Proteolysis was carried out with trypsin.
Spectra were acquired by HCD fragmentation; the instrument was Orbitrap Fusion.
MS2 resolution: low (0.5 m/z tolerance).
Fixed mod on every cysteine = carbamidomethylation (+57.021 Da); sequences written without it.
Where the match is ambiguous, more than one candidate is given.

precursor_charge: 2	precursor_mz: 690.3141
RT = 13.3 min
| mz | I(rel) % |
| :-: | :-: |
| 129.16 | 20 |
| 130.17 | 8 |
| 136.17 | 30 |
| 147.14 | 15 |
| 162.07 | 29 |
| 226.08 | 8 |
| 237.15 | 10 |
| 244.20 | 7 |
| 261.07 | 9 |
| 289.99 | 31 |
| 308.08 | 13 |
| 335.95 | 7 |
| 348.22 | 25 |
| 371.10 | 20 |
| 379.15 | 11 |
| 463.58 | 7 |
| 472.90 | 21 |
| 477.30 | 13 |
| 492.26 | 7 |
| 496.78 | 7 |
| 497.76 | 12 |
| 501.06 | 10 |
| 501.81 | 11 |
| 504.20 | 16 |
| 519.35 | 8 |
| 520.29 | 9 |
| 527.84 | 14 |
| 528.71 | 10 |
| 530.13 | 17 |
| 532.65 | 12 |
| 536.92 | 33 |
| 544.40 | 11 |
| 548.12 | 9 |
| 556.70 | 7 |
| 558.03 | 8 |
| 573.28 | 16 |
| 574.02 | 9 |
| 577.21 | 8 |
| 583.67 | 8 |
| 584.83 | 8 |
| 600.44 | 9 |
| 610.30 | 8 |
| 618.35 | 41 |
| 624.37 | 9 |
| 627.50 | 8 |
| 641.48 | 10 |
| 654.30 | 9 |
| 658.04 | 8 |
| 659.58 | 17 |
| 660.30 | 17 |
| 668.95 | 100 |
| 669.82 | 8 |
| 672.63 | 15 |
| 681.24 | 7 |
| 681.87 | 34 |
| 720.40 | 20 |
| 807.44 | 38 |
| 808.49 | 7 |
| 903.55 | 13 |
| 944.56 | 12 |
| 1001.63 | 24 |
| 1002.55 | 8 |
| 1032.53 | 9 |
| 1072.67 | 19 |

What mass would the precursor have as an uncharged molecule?
1378.614 Da, from (m/z − 1.00728) × 2.

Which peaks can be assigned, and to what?
y1: 147.14
y2: 261.07
y3: 348.22
y4: 477.30
y7: 720.40
y8: 807.44
y9: 944.56
y9(2+): 472.90
y10: 1001.63
y11: 1072.67
y11(2+): 536.92
y12(2+): 618.35
b2: 308.08
b3: 379.15
b5: 573.28
b6: 660.30
b9: 903.55
b10: 1032.53
y1-18: 129.16
y2-17: 244.20
y10-18(2+): 492.26
parent-18(2+): 681.24
Y immonium: 136.17
y8 M+1: 808.49
y10 M+1: 1002.55

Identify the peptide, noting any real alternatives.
{"[Carbamyl]-TYAGHSTAAESNK": "85%"}

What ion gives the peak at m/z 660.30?
The peak at m/z 660.30 comes from b6, that is, the first 6 residues (TYAGHS), charge 1+.

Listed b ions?
b2, b3, b5, b6, b9 and b10.